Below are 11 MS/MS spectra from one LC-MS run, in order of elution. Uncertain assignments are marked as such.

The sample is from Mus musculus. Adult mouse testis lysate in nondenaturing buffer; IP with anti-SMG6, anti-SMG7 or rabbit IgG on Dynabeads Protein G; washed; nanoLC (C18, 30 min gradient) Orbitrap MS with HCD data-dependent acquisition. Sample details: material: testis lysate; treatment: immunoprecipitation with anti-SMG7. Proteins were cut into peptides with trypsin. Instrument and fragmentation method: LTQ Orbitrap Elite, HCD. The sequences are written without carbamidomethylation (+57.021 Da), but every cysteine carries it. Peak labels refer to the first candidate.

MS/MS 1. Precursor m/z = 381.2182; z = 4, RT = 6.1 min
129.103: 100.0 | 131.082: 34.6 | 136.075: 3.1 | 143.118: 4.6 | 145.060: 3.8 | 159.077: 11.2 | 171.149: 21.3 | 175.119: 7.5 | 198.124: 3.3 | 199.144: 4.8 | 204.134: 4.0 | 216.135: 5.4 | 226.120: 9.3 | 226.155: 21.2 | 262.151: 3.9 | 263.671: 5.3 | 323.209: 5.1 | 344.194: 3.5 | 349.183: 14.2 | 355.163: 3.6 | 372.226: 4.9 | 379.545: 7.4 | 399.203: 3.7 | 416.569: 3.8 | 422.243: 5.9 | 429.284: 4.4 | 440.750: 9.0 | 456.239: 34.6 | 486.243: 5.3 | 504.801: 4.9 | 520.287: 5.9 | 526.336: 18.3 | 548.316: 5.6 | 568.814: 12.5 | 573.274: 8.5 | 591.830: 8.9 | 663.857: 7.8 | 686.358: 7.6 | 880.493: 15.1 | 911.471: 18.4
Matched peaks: 175.119 y1, 262.151 y2, 349.183 y3, 486.243 y4, 573.274 y5, 686.358 y6, 911.471 y8, 456.239 y8(2+), 520.287 y9(2+), 568.814 y10(2+), 379.545 y10(3+), 422.243 y11(3+), 159.077 b2, 399.203 y7-17(2+), 131.082 a2, 323.209 internal PKP
Sequences that fit:
  SAVKPKPQLSHSSR (0.99)
Calculated monoisotopic mass: 1520.8423 Da; Precursor mass error: +0.9 ppm; Cleavages seen: 11 of 13

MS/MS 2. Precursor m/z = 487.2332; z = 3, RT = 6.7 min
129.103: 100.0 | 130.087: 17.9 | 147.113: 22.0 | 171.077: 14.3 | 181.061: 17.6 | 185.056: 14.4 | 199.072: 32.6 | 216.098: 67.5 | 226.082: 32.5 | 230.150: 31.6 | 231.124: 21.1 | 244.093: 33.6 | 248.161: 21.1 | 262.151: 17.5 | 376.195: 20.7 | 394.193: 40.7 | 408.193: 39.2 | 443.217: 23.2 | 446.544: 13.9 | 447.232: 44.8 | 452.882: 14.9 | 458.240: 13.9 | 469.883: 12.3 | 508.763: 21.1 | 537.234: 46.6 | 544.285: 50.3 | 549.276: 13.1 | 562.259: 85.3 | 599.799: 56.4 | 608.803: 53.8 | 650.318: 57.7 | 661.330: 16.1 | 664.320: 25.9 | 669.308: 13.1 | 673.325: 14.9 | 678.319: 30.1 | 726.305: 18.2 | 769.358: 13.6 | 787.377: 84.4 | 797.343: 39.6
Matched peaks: 147.113 y1, 248.161 y2, 408.193 y3, 537.234 y4, 650.318 y5, 787.377 y6, 394.193 y6(2+), 458.240 y7(2+), 508.763 y8(2+), 544.285 y9(2+), 608.803 y10(2+), 244.093 b2, 129.103 y1-18, 130.087 y1-17, 230.150 y2-18, 599.799 y10-18(2+), 664.320 y11-18(2+), 226.082 b2-18, 216.098 a2
Sequences that fit:
  NEEATKHLECTK (0.99)
Calculated monoisotopic mass: 1458.6773 Da; Precursor mass error: +0.3 ppm; Cleavages seen: 10 of 11

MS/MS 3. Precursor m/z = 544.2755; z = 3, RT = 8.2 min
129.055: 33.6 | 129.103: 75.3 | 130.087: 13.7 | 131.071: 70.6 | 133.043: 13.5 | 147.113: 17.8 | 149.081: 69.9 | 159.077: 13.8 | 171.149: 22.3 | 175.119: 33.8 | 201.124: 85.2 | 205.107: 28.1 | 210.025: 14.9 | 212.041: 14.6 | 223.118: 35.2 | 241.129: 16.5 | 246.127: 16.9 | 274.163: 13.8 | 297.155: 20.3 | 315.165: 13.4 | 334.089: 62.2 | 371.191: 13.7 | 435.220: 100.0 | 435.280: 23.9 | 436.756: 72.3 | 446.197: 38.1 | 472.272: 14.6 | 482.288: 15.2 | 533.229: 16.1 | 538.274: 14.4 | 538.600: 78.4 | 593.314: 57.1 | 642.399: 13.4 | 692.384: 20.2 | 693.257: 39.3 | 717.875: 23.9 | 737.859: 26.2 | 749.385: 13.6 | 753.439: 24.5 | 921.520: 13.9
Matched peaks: 175.119 y1, 593.314 y11(2+), 737.859 y14(2+), 446.197 b4, 533.229 b5, 693.257 b6, 482.288 y4-17, 753.439 y7-17, 921.520 y9-17, 538.274 p-18(3+), 538.600 p-17(3+), 133.043 imm. C(cam)
Sequences that fit:
  RSSDSCPATAVRAPR (0.90)
Calculated monoisotopic mass: 1629.8005 Da; Precursor mass error: +2.5 ppm; Cleavages seen: 5 of 14

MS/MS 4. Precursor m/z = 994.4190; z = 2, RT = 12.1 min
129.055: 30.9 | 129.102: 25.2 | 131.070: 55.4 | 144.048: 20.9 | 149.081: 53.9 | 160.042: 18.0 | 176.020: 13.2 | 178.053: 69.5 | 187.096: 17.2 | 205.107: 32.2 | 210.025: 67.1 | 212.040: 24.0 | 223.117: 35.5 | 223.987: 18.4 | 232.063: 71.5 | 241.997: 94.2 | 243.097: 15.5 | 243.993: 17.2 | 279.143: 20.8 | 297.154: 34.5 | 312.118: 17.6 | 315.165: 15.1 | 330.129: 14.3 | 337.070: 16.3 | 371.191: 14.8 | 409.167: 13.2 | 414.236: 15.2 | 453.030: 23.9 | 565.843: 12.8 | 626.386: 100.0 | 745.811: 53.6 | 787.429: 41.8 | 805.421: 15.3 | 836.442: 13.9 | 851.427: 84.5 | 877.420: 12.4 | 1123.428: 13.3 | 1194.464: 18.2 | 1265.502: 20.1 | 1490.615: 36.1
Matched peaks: 1123.428 y9, 1194.464 y10, 1265.502 y11, 1490.615 y14, 745.811 y14(2+), 243.097 b2, 330.129 b3, 312.118 b3-18, 409.167 b4-18
Sequences that fit:
  [+42.0106]-AESPAPGAAAESCGEEQER (0.90)
Calculated monoisotopic mass: 1986.8225 Da; Precursor mass error: +0.5 ppm; Cleavages seen: 6 of 18

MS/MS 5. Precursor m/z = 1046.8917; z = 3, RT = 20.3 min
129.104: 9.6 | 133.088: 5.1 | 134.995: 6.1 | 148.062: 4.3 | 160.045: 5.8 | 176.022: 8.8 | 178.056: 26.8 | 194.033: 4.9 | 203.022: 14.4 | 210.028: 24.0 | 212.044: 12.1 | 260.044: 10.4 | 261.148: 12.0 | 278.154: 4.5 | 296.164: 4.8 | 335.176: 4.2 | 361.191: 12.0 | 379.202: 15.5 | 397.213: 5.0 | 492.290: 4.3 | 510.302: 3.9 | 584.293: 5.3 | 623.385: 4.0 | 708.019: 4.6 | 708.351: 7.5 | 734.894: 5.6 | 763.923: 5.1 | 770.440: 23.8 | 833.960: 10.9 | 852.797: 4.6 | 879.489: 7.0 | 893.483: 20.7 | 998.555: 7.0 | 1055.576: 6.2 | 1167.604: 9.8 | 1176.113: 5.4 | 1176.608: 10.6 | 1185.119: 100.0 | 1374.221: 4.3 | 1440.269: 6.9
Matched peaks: 148.062 y1, 261.148 y2, 770.440 y7, 763.923 b14(2+), 893.483 b17(2+), 998.555 b19(2+), 1055.576 b20(2+), 1185.119 b23(2+), 1176.113 b23-18(2+), 1176.608 b23-17(2+), 1374.221 b27-18(2+), 278.154 internal PPT-18, 296.164 internal PPT, 397.213 internal PPTT, 510.302 internal PPTTI, 623.385 internal PPTTIL
Sequences that fit:
  RQQPPGPRQPIAAETSAPINSGDPPTTILE (0.60)

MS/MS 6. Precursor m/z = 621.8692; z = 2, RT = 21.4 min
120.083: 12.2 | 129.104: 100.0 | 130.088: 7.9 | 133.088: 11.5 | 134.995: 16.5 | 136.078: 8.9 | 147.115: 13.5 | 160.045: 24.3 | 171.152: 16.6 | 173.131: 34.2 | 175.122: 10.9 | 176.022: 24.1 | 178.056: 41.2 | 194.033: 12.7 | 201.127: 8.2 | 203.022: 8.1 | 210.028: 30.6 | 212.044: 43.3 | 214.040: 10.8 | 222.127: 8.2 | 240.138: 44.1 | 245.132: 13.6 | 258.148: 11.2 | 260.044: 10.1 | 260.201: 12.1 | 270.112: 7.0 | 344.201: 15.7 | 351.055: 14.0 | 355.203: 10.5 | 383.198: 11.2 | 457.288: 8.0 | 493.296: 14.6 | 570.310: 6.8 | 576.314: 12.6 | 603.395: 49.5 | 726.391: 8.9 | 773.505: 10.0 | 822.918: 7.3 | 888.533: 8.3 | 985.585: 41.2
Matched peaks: 147.115 y1, 260.201 y2, 603.395 y5, 773.505 y7, 888.533 y8, 985.585 y9, 493.296 y9(2+), 258.148 b2, 355.203 b3, 129.104 y1-18, 130.088 y1-17, 240.138 b2-18, 270.112 internal PDG, 344.201 internal PFV, 383.198 internal PDGI, 457.288 internal IPFV, 120.083 imm. F
Sequences that fit:
  KEPDGIPFVLK (0.90)
Calculated monoisotopic mass: 1241.7020 Da; Precursor mass error: +17.6 ppm; Cleavages seen: 6 of 10

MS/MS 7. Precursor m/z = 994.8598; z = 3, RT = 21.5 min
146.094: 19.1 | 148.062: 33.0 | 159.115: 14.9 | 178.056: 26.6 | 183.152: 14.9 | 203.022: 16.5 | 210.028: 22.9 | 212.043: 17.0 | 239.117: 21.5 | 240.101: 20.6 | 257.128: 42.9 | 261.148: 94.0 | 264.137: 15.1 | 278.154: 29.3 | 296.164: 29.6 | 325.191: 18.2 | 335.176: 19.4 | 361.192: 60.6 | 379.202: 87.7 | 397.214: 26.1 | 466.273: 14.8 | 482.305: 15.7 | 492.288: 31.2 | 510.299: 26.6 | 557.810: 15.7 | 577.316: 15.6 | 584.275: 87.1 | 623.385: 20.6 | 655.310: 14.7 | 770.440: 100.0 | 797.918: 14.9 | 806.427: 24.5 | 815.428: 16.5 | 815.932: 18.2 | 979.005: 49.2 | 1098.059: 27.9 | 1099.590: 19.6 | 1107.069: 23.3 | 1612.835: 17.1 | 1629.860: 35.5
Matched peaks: 148.062 y1, 261.148 y2, 770.440 y7, 1612.835 y16, 257.128 b2, 1629.860 b16, 815.428 b16(2+), 1107.069 b22(2+), 239.117 b2-18, 240.101 b2-17, 577.316 b11-17(2+), 806.427 b16-18(2+), 1098.059 b22-18(2+), 278.154 internal PPT-18, 296.164 internal PPT, 325.191 internal PIN, 397.214 internal PPTT, 510.299 internal PPTTI, 584.275 internal PINSGD, 623.385 internal PPTTIL, 815.932 b16(2+) isotope
Sequences that fit:
  QQPPGPRQPIAAETSAPINSGDPPTTILE (0.90)
Calculated monoisotopic mass: 2981.5094 Da; Precursor mass error: +16.1 ppm; Cleavages seen: 6 of 28

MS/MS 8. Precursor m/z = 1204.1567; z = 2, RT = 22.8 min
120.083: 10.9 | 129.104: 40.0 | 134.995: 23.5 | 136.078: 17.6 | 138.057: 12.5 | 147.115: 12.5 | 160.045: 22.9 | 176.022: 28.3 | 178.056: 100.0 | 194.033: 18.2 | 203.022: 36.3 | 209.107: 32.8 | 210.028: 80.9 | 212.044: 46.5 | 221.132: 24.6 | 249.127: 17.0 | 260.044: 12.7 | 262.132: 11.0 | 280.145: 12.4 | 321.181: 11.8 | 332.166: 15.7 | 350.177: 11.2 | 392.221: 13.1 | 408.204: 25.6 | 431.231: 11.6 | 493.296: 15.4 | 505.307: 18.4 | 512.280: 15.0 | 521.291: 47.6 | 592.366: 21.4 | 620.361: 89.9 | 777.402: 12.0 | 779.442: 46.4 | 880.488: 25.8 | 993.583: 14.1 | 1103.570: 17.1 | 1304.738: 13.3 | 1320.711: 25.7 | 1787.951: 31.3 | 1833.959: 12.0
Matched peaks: 147.115 y1, 321.181 y3, 392.221 y4, 505.307 y5, 1304.738 y12, 1787.951 y17, 209.107 b2, 280.145 b3, 408.204 b4, 521.291 b5, 620.361 b6, 1103.570 b11, 129.104 y1-18, 262.132 b3-18, 493.296 a5, 592.366 a6, 136.078 imm. Y
Sequences that fit:
  HAAQLVPSNGQPYNQLAILASSK (0.90)
Calculated monoisotopic mass: 2406.2656 Da; Precursor mass error: +13.8 ppm; Cleavages seen: 10 of 22

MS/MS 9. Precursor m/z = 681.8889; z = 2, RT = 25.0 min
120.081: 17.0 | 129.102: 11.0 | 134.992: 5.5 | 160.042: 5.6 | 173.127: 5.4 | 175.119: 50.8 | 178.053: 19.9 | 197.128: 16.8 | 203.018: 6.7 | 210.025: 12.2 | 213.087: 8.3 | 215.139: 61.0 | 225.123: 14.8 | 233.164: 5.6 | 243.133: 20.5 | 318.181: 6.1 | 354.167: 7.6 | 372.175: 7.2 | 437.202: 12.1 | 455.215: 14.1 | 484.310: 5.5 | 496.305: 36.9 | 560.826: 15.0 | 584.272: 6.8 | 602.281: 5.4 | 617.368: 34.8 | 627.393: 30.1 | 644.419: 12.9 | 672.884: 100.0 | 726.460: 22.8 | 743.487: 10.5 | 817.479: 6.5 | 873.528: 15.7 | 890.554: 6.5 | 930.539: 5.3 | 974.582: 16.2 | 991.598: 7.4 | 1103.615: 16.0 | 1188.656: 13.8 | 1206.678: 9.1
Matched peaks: 175.119 y1, 644.419 y5, 743.487 y6, 890.554 y7, 991.598 y8, 496.305 y8(2+), 560.826 y9(2+), 617.368 y10(2+), 243.133 b2, 372.175 b3, 1188.656 b10, 627.393 y5-17, 726.460 y6-17, 873.528 y7-17, 974.582 y8-17, 1103.615 y9-17, 225.123 b2-18, 354.167 b3-18, 455.215 b4-18, 602.281 b5-18, 215.139 a2, 672.884 p-18(2+), 120.081 imm. F
Sequences that fit:
  EIETFVSLLRR (0.99)
Calculated monoisotopic mass: 1361.7667 Da; Precursor mass error: -2.5 ppm; Cleavages seen: 7 of 10

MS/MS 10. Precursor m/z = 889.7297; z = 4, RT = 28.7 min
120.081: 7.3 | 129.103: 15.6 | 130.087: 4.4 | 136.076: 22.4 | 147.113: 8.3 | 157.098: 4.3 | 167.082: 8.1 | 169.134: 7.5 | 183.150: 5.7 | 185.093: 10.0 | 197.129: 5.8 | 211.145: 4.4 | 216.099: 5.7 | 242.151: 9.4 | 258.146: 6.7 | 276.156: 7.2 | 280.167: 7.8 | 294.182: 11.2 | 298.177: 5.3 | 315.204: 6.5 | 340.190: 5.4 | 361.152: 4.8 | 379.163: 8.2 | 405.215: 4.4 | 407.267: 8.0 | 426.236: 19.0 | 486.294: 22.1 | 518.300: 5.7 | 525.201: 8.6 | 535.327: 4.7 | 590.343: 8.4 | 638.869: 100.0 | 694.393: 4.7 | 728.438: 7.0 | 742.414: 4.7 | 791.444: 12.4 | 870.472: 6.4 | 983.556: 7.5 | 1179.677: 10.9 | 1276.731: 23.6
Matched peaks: 147.113 y1, 276.156 y2, 486.294 y4, 742.414 y6, 870.472 y7, 983.556 y8, 1179.677 y10, 590.343 y10(2+), 1276.731 y11, 638.869 y11(2+), 216.099 b2, 379.163 b3, 129.103 y1-18, 130.087 y1-17, 258.146 y2-18, 361.152 b3-18, 525.201 b4-17, 157.098 internal PS-28, 167.082 internal PS-18, 169.134 internal PV-28, 183.150 internal PI-28, 185.093 internal PS, 197.129 internal PV, 211.145 internal PI, 242.151 internal LQ, 280.167 internal PSL-18, 294.182 internal PPV, 298.177 internal PSL, 340.190 internal PLE, 405.215 internal YLQ, 407.267 internal PPVI, 426.236 internal PSLQ, 518.300 internal KLFE, 535.327 internal PPVIQ, 694.393 internal PVIQQQ, 728.438 internal PIKLFE, 120.081 imm. F, 136.076 imm. Y
Sequences that fit:
  QSYYLQTQDPIKLFEPSLQPPVIQQQPLEK (0.90)
Calculated monoisotopic mass: 3554.8661 Da; Precursor mass error: +6.6 ppm; Cleavages seen: 10 of 29

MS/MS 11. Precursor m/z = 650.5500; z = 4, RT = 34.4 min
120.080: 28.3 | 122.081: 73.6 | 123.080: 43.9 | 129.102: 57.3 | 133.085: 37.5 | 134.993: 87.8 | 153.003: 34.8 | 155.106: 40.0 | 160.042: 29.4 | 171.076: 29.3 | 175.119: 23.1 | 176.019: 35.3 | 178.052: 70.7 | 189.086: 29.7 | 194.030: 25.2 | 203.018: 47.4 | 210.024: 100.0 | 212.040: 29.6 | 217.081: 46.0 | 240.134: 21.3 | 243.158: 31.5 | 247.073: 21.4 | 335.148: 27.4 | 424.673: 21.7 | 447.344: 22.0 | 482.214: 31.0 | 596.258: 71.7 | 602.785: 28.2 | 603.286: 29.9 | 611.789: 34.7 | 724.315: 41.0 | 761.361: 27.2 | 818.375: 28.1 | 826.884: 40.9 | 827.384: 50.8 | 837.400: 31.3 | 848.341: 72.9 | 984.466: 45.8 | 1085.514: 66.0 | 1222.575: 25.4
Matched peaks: 175.119 y1, 335.148 y2, 482.214 y3, 596.258 y4, 724.315 y5, 837.400 y6, 984.466 y7, 1085.514 y8, 1222.575 y9, 611.789 y9(2+), 761.361 y12(2+), 826.884 y13(2+), 217.081 b2, 848.341 b7, 424.673 b7(2+), 602.785 y9-18(2+), 818.375 y13-17(2+), 189.086 a2, 247.073 internal MD, 120.080 imm. F, 603.286 y9-18(2+) isotope, 827.384 y13(2+) isotope
Sequences that fit:
  TDEKMNEVMDLAHTFLQNFCR (0.99)
Calculated monoisotopic mass: 2598.1665 Da; Precursor mass error: +1.7 ppm; Cleavages seen: 13 of 20